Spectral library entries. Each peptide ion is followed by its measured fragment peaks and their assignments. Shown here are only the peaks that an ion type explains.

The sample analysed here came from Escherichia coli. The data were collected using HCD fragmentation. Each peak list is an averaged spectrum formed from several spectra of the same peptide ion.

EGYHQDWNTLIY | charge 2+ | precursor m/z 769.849
110.072 42 imm. H
136.076 79 imm. Y
159.092 46 imm. W
182.081 55 y1
295.165 83 y2
557.222 43 b9-H2O 2+
615.252 33 b5
712.268 43 b6-H2O
730.278 42 b6
898.347 25 b7-H2O
916.358 60 b7
1030.400 46 b8
1113.438 100 b9-H2O
1131.448 72 b9
1226.520 45 b10-H2O
1244.531 49 b10
Confidence: 0.99